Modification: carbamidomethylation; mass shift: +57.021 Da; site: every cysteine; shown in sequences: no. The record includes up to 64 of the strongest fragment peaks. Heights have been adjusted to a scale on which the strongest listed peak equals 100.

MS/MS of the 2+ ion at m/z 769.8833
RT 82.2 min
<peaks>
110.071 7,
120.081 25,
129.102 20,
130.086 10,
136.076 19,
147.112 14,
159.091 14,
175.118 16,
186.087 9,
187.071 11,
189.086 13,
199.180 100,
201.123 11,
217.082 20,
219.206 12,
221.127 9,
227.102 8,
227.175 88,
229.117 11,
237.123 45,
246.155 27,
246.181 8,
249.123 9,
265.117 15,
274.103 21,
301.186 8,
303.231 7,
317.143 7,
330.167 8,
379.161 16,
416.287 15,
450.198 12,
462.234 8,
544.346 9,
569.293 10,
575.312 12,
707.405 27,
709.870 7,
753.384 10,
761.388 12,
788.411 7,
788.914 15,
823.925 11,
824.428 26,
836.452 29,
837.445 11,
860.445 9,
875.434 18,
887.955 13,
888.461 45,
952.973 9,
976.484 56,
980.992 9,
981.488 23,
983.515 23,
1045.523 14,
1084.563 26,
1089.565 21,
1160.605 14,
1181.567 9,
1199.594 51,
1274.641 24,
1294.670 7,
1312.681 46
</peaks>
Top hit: TYNALTNWLTDAR
Confidence in the match: 0.99
Modifications: none; Bond coverage: 10 of 12; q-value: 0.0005; Protein: Ras-related protein Rab-4A (RAB4A, P20338); Neutral mass: 1537.752 Da; Termini: one end was not made by the enzyme; Order not fixed by the main ion series: T1-Y2, T10-D11
What each peak is: 136.076: immonium Y; 159.091: immonium W; 175.118: y1; 237.123: a2; 246.155: y2; 265.117: b2; 330.167: int LTD; 379.161: b3; 450.198: b4; 462.234: y4; 575.312: y5; 761.388: y6; 875.434: y7; 976.484: y8; 1089.565: y9; 1160.605: y10; 1274.641: y11

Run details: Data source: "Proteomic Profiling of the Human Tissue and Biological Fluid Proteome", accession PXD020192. Sample: Homo sapiens. Sample details: material: frontal cortex; clinical group: normal. Proteolysis: trypsin. Acquisition: HCD on Q Exactive HF.